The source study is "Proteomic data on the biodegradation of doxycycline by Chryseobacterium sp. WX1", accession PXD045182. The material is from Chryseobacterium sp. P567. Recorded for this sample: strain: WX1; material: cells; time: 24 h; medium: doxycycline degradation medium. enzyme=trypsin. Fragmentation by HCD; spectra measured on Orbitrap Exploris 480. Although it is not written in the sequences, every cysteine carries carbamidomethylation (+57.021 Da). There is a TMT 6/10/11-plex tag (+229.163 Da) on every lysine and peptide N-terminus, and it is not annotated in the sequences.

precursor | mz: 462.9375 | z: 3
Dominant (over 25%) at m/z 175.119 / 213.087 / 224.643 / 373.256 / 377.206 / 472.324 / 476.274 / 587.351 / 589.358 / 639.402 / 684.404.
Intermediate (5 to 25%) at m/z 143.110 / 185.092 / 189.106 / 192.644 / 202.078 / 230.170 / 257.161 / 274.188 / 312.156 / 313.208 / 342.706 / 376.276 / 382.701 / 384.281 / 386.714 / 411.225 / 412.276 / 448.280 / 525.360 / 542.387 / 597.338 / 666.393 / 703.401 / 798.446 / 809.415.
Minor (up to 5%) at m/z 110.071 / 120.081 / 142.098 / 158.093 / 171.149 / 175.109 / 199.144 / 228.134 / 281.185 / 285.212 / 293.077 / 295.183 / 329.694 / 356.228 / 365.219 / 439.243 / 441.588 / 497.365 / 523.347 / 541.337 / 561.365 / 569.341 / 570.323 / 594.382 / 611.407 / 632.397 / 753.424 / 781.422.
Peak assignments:
* 175.12 = y1+ +R
* 274.19 = y2+ +V
* 373.26 = y3+ +V
* 472.32 = y4+ +V
* 587.35 = y5+ +D
* 684.40 = y6+ +P
* 342.71 = y6++
* 798.45 = y7+ +N
* 377.21 = b1+ +M[+15.9949]
* 476.27 = b2+ +V
* 589.36 = b3+ +L
* 703.40 = b4+ +N
* 158.09 = y1-NH3+
* 257.16 = y2-NH3+
* 356.23 = y3-NH3+
* 569.34 = y5-H2O+
* 570.32 = y5-NH3+
* 666.39 = y6-H2O+
* 781.42 = y7-NH3+
* 412.28 = b2-CH4SO+
* 525.36 = b3-CH4SO+
* 639.40 = b4-CH4SO+
* 448.28 = a2+
* 561.37 = a3+
* 171.15 = VV-CO internal
* 185.09 = PD-CO internal
* 199.14 = VV internal
* 213.09 = PD internal
* 228.13 = LN internal
* 312.16 = PDV internal
* 411.23 = PDVV internal
* 230.17 = whole tag
Matches:
* M[+15.9949]VLNPDVVVR 0.99
Modifications: oxidation on M1
Molecular formula: C58[13C]4H108N15[15N]O17S
Calculated monoisotopic mass: 1385.7904 Da
Precursor mass error: +0.2 ppm
Intensity explained: 75%
Cleavages seen: 9 of 9
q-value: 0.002
Precursor neutral mass: 1385.791 Da
Order not shown by the fragments: none